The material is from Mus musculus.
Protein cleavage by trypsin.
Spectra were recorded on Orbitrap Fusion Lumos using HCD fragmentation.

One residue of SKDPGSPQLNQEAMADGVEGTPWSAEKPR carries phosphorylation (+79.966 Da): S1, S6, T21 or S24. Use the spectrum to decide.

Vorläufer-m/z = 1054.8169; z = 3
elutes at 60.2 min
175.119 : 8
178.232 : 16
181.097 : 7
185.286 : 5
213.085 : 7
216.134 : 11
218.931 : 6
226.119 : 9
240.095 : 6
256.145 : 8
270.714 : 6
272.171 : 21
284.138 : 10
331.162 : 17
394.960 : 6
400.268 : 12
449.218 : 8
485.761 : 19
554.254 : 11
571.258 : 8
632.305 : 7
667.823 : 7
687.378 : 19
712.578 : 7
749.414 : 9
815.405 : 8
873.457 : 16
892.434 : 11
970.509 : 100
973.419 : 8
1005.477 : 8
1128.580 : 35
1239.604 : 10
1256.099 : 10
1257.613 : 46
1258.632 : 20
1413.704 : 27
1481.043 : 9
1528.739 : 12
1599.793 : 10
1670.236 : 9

The modification is on S6: SKDPGS(+79.97)PQLNQEAMADGVEGTPWSAEKPR. The ions b2 at 216.134 and b3 at 331.162 fit S6 and not S1. The evidence from y10 at 1128.580, y11 at 1257.613 and y13 at 1413.704 fits S6 and not T21. Evidence: y8 at 970.509, y10 at 1128.580 and y11 at 1257.613. Fits S6. Does not fit S24.

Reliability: 99%
Peak assignments:
m/z 175.12: y1
m/z 213.09: internal DP
m/z 216.13: b2
m/z 226.12: internal PQ
m/z 256.15: internal PW-CO
m/z 272.17: y2
m/z 284.14: internal PW
m/z 331.16: b3
m/z 400.27: y3
m/z 485.76: y8++
m/z 554.25: b6-H3PO4
m/z 632.31: b12-H3PO4++
m/z 667.82: b13-H3PO4++
m/z 687.38: y6
m/z 873.46: y7
m/z 970.51: y8
m/z 1128.58: y10
m/z 1239.60: y11-H2O
m/z 1256.10: y23++
m/z 1257.61: y11
m/z 1413.70: y13
m/z 1528.74: y14